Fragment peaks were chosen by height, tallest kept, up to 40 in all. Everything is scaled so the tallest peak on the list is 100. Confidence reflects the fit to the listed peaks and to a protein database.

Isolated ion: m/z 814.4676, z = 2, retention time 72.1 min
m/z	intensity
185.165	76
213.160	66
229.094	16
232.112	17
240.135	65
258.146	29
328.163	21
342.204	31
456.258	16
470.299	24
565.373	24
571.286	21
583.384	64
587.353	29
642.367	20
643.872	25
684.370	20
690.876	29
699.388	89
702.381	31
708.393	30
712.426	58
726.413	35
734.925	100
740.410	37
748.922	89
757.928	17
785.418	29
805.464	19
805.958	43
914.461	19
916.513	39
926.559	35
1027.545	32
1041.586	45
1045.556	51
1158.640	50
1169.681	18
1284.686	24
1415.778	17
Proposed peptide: LVEKLETLDKNNVL (0.99)
Formula: C72H126N18O24
Matched intensity: 84%
Bond coverage: 12 of 13
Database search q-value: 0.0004
From protein: Olfactomedin-4 (OLFM4, Q6UX06)
What each peak is: [(587.35, "y5"), (702.38, "y6 +D"), (916.51, "y8 +TL"), (1045.56, "y9 +E"), (1158.64, "y10 +L"), (643.87, "y11^2 +K"), (1415.78, "y12 +E"), (708.39, "y12^2"), (757.93, "y13^2 +V"), (213.16, "b2 +LV"), (342.20, "b3 +E"), (470.30, "b4 +K"), (583.38, "b5 +L"), (712.43, "b6 +E"), (926.56, "b8 +TL"), (1041.59, "b9 +D"), (1169.68, "b10 +K"), (642.37, "b11^2 +N"), (699.39, "b12^2 +N"), (748.92, "b13^2 +V"), (684.37, "y6-18"), (1027.55, "y9-18"), (565.37, "b5-18"), (690.88, "b12-17^2"), (740.41, "b13-17^2"), (185.17, "a2"), (805.46, "prec-18^2"), (805.96, "prec-17^2"), (229.09, "int. NN"), (240.14, "int. EK-18"), (258.15, "int. EK"), (328.16, "int. NNV"), (456.26, "int. KNNV")]

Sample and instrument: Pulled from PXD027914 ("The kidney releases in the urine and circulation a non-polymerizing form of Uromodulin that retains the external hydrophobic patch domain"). This one is from Homo sapiens. Experimental condition: method: Orbitrap Fusion Lumos, chymotrypsin digest, EThcD. Proteins were proteolysed with chymotrypsin. Precursor fragmentation: HCD.